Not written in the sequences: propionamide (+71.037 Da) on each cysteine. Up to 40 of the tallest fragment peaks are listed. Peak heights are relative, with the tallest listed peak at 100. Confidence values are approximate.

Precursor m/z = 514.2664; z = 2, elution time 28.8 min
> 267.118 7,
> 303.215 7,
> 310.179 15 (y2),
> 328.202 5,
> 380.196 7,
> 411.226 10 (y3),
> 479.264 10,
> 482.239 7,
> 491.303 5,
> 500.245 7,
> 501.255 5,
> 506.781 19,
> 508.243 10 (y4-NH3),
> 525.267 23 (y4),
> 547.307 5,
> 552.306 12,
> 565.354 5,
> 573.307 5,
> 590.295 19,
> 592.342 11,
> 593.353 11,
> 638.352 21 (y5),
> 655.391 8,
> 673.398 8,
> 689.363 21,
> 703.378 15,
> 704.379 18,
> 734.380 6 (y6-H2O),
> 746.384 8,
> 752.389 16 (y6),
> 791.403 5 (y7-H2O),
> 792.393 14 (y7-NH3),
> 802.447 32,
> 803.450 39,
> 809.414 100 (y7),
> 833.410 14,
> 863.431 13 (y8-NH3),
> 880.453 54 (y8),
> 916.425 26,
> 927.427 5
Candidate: FAGNLNTYK (very strong)
Modified residues: none; Theoretical neutral mass: 1026.5134 Da; Mass error: +4.7 ppm; Share of listed intensity explained: 46%; Cleavages seen: 7 of 8; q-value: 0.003; Protein: ATP-dependent 6-phosphofructokinase, platelet type (PFKP, Q01813); Protein positions: 387-395; Species: Homo sapiens; Observed mass: 1026.518 Da; Termini: one end was not made by the enzyme; Order taken from the database: Y8-K9

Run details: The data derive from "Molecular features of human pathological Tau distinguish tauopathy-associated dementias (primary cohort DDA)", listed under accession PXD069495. Sampled organism(s): Homo sapiens. Sample details: material: cerebral cortex; clinical group: chronic traumatic encephalopathy; extract: sarkosyl-insoluble fraction. Protein digestion was performed with trypsin. The mass spectrometer was timsTOF Pro.